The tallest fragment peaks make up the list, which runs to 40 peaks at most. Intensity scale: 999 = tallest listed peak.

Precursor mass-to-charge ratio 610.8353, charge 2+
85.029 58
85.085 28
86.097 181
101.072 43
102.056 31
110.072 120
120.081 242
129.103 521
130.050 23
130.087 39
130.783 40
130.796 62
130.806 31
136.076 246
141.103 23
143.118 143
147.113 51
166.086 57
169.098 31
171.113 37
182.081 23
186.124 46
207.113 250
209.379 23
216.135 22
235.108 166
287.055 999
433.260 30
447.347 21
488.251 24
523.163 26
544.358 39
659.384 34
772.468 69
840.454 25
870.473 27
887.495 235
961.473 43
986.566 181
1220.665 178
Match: AYVDLDRQLK
ID confidence: high
Mods: none
Calculated monoisotopic mass: 1219.6561 Da
Bonds covered: 7 of 9
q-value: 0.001
From protein: Protein Hook homolog 3 (HOOK3, Q86VS8)
Species: Homo sapiens
Precursor neutral mass: 1219.656 Da
What each peak is: imm(L/I) at 86.097; imm(Q) at 101.072; y1-H2O at 129.103; y1-NH3 at 130.087; imm(Y) at 136.076; y1 at 147.113; a2 at 207.113; b2 at 235.108; y4 at 544.358; y5 at 659.384; y6 at 772.468; y7-NH3 at 870.473; y7 at 887.495; b8 at 961.473; y8 at 986.566; precursor at 1220.665

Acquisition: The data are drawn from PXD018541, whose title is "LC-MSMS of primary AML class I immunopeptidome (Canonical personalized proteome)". Sample: Homo sapiens. Conditions of this sample: material: leukemic blasts; clinical group: acute myeloid leukemia; extract: MHC class I peptides. The peptides went into the measurement without being digested by a protease. Instrument used: Q Exactive HF.